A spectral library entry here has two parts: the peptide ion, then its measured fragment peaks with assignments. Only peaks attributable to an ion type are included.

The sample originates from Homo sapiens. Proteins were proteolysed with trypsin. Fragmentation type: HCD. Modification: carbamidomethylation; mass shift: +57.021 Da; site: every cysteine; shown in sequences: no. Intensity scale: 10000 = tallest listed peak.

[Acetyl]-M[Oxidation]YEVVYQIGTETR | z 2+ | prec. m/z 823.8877
mz:136.075 ab:985 (Y immonium)
mz:276.167 ab:831 (y2)
mz:289.119 ab:1129 (b2-CH4SO)
mz:325.121 ab:3008 (a2)
mz:335.105 ab:3071 (b2-H2O)
mz:353.116 ab:2705 (b2)
mz:405.214 ab:706 (y3)
mz:418.164 ab:1263 (b3-CH4SO)
mz:454.169 ab:1329 (a3)
mz:464.153 ab:1403 (b3-H2O)
mz:482.158 ab:9082 (b3)
mz:563.279 ab:4165 (y5)
mz:581.224 ab:3623 (b4)
mz:676.362 ab:2347 (y6)
mz:680.292 ab:1744 (b5)
mz:804.421 ab:3828 (y7)
mz:967.481 ab:10000 (y8)
mz:1066.549 ab:8418 (y9)
mz:1165.619 ab:6187 (y10)
mz:1294.659 ab:4324 (y11)
Confidence: 0.99

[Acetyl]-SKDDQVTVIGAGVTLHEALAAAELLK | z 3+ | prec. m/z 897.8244
mz:171.112 ab:3335 (int. IG)
mz:240.134 ab:5132 (b2-H2O)
mz:258.144 ab:2693 (b2)
mz:260.197 ab:4780 (y2)
mz:373.170 ab:2729 (b3)
mz:373.280 ab:3508 (y3)
mz:470.189 ab:3059 (b4-H2O)
mz:488.199 ab:3037 (b4)
mz:583.331 ab:4307 (y11++)
mz:616.254 ab:2717 (b5)
mz:644.395 ab:3142 (y6)
mz:687.330 ab:2177 (a6)
mz:690.392 ab:2477 (y13++)
mz:697.313 ab:4104 (b6-H2O)
mz:715.323 ab:3311 (b6)
mz:715.434 ab:4927 (y7)
mz:798.362 ab:3315 (b7-H2O)
mz:828.521 ab:2505 (y8)
mz:832.469 ab:9604 (y17++)
mz:889.014 ab:7578 (y18++)
mz:891.819 ab:7070 (prec-H2O+++)
mz:899.565 ab:6157 (y9)
mz:915.443 ab:2942 (b8)
mz:938.544 ab:2303 (y19++)
mz:939.046 ab:2959 (y19++ 13C)
mz:989.072 ab:10000 (y20++)
mz:1010.497 ab:3430 (b9-H2O)
mz:1028.595 ab:8823 (y10)
mz:1038.595 ab:2460 (y21++)
mz:1165.658 ab:8105 (y11)
mz:1217.645 ab:2568 (y24++)
mz:1379.776 ab:4500 (y13)
mz:1663.930 ab:3562 (y17)
Confidence: 0.99

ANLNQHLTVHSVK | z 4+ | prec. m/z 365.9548
mz:110.072 ab:10000 (H immonium)
mz:129.102 ab:3142 (y1-H2O)
mz:130.086 ab:2109 (y1-NH3)
mz:147.113 ab:4211 (y1)
mz:158.092 ab:964 (a2)
mz:169.061 ab:3438 (b2-NH3)
mz:186.087 ab:4036 (b2)
mz:200.139 ab:3501 (int. NL-CO)
mz:228.134 ab:1680 (int. NL)
mz:235.639 ab:2281 (y4++)
mz:333.213 ab:3394 (y3)
mz:392.239 ab:1365 (y7++)
mz:425.908 ab:1102 (y11+++)
mz:460.768 ab:3567 (y8++)
mz:470.271 ab:3391 (y4)
mz:515.792 ab:1877 (y9-H2O++)
mz:516.283 ab:2471 (y9-NH3++)
mz:569.340 ab:2238 (y5)
mz:572.814 ab:1013 (y10-H2O++)
mz:573.307 ab:1471 (y10-NH3++)
mz:581.819 ab:5386 (y10++)
mz:638.361 ab:1077 (y11++)
mz:670.387 ab:4241 (y6)
mz:783.471 ab:3259 (y7)
mz:920.530 ab:1774 (y8)
Confidence: 0.99

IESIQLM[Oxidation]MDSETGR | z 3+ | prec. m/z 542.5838
mz:173.127 ab:2661 (int. SI-CO)
mz:175.117 ab:1451 (y1)
mz:201.121 ab:1600 (int. SI)
mz:215.137 ab:4326 (a2)
mz:232.138 ab:1109 (y2)
mz:242.147 ab:1516 (int. IQ)
mz:243.131 ab:3604 (b2)
mz:312.152 ab:2499 (b3-H2O)
mz:329.179 ab:1591 (int. SIQ)
mz:330.161 ab:1290 (b3)
mz:333.185 ab:4548 (y3)
mz:425.235 ab:1356 (b4-H2O)
mz:462.225 ab:2230 (y4)
mz:549.257 ab:10000 (y5)
mz:553.295 ab:1382 (b5-H2O)
mz:571.302 ab:2175 (b5)
mz:646.271 ab:958 (y6-H2O)
mz:664.283 ab:6841 (y6)
mz:666.378 ab:869 (b6-H2O)
mz:684.387 ab:1398 (b6)
mz:777.311 ab:808 (y7-H2O)
mz:795.321 ab:5815 (y7)
mz:878.357 ab:1385 (y8-CH4SO)
mz:942.357 ab:869 (y8)
mz:991.441 ab:1063 (y9-CH4SO)
Confidence: 0.90
Competing matches: IESIQLMM[Oxidation]DSETGR, 0.05